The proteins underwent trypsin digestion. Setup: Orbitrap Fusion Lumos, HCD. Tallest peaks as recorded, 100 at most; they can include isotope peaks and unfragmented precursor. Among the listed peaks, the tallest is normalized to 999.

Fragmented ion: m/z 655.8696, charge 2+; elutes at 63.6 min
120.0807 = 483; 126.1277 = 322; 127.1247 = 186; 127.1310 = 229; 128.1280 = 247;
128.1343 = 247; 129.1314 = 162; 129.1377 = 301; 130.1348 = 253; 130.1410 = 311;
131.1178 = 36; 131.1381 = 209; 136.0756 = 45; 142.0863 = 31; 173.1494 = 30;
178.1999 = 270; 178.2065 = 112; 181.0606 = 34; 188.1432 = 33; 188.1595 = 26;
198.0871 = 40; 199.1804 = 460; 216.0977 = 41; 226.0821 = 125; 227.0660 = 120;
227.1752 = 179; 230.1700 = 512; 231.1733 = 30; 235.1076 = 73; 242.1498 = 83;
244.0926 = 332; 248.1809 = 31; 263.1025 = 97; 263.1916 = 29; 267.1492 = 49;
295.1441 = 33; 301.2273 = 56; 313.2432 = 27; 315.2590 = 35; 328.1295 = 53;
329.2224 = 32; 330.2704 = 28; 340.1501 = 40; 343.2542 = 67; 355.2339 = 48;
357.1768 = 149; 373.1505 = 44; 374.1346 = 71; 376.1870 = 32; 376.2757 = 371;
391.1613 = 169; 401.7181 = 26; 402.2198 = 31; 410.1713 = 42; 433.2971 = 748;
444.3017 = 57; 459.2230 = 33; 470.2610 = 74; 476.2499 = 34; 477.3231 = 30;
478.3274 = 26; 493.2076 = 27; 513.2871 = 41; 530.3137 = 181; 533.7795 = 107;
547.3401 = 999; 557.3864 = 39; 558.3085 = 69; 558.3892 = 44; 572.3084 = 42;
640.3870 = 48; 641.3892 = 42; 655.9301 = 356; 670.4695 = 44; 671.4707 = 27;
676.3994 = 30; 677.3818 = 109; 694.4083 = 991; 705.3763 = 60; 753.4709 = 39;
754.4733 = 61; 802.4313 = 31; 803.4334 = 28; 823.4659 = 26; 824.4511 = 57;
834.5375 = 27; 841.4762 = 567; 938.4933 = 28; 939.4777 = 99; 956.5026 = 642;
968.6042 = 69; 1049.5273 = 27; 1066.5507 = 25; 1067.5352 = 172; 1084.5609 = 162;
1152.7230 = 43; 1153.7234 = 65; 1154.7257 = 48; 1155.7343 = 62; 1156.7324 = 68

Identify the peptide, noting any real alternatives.
LLQDFFNGK[+229.1629]
Match confidence: secure, 99%

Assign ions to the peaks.
120.0807 F immonium, 126.1277 reporter, 127.1247 reporter, 127.1310 reporter, 128.1280 reporter, 128.1343 reporter, 129.1314 reporter, 129.1377 reporter, 130.1348 reporter, 130.1410 reporter, 131.1381 reporter, 199.1804 a2, 216.0977 internal QD-CO, 227.1752 b2, 230.1700 whole tag, 231.1733 whole tag M+1, 235.1076 internal DF-CO, 242.1498 internal LQ, 244.0926 internal QD, 263.1025 internal DF, 267.1492 internal FF-CO, 295.1441 internal FF, 355.2339 b3, 357.1768 internal LQD, 376.2757 y1, 391.1613 internal QDF, 410.1713 internal DFF, 433.2971 y2, 470.2610 b4, 530.3137 y3-NH3, 533.7795 y7-H2O²⁺, 547.3401 y3, 676.3994 y4-H2O, 677.3818 y4-NH3, 694.4083 y4, 824.4511 y5-NH3, 841.4762 y5, 938.4933 y6-H2O, 939.4777 y6-NH3, 956.5026 y6, 1066.5507 y7-H2O, 1067.5352 y7-NH3, 1084.5609 y7

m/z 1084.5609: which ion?
The peak at m/z 1084.5609 comes from y7, that is, the last 7 residues (QDFFNGK), charge 1+.

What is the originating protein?
Heat shock cognate 71 kDa protein (Hspa8, P63017), residues 349 to 357 (not unique: other genes encoding it, 2).

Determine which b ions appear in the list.
b2, b3 and b4.

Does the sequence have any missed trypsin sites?
Missed cleavages: none.